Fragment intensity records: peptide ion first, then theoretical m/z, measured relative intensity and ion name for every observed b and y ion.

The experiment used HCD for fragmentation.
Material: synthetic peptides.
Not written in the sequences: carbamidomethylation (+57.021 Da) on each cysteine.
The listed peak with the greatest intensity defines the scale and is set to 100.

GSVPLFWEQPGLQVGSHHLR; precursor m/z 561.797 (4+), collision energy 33
145.061 3 b2
175.119 33 y1
244.129 4 b3
288.203 21 y2
341.182 6 b4
353.691 6 y6(2+)
400.891 15 y11(3+)
425.262 19 y3
467.254 6 y8(2+)
523.796 7 y9(2+)
552.307 18 y10(2+)
562.321 63 y4
600.833 100 y11(2+)
601.334 69 b6
649.353 5 y5
706.374 55 y6
729.384 7 y13(2+)
805.443 90 y7
822.424 7 y14(2+)
895.958 12 y15(2+)
933.501 21 y8
1103.607 9 y10
1200.660 24 y11

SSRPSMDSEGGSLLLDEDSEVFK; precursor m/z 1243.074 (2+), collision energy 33
147.113 55 y1
294.181 98 y2
331.172 32 b3
393.250 29 y3
589.741 10 b12(2+)
609.324 15 y5
646.283 21 b13(2+)
646.298 21 b6
702.825 32 b14(2+)
724.351 11 y6
761.325 100 b7
853.394 18 y7
968.421 22 y8
977.399 27 b9
1091.442 14 b11
1178.474 28 b12
1291.558 42 b13
1404.642 58 b14
1517.726 26 b15
1632.753 34 b16
1876.823 24 b18

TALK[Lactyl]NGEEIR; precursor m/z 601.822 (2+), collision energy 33
173.092 42 b2
175.119 36 y1
286.176 8 b3
288.203 19 y2
417.246 6 y3
459.238 10 y7(2+)
486.292 2 b4
515.780 8 y8(2+)
546.288 5 y4
603.310 28 y5
717.353 100 y6
917.469 70 y7
1030.553 43 y8
1101.590 3 y9

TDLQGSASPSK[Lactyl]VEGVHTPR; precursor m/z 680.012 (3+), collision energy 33
175.119 29 y1
217.082 69 b2
255.643 4 y4(2+)
272.172 43 y2
330.166 25 b3
333.688 3 y6(2+)
373.219 28 y3
398.209 5 y7(2+)
447.743 3 y8(2+)
458.225 5 b4
510.278 38 y4
515.246 3 b5
547.801 9 y9(2+)
591.317 9 y10(2+)
609.347 5 y5
639.844 100 y11(2+)
666.368 48 y6
683.360 36 y12(2+)
718.878 10 y13(2+)
762.394 9 y14(2+)
790.905 30 y15(2+)
795.411 70 y7
854.934 6 y16(2+)
894.479 51 y8
1094.595 16 y9
1181.627 22 y10
1278.680 77 y11
1365.712 11 y12
1436.749 3 y13

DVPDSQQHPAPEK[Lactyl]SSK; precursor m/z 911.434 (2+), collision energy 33
147.113 10 y1
215.103 5 b2
234.145 14 y2
321.177 16 y3
521.293 16 y4
698.347 11 y12(2+)
747.388 50 y6
755.860 3 y13(2+)
770.332 4 b7
804.387 67 y14(2+)
818.425 13 y7
853.921 5 y15(2+)
907.390 10 b8
915.478 100 y8
1052.537 19 y9
1075.480 6 b10
1180.596 5 y10
1395.686 5 y12
1510.713 5 y13
1607.766 7 y14

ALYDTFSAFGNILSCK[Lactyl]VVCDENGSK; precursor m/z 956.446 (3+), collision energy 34
147.113 46 y1
185.128 70 b2
234.145 25 y2
291.166 59 y3
348.192 23 b3
405.209 82 y4
463.219 28 b4
534.252 80 y5
564.266 29 b5
649.279 100 y6
798.367 15 b7
869.404 29 b8
926.432 29 y16(2+)
1016.472 25 b9
1187.537 32 b11
1300.621 40 b12
1413.705 13 b13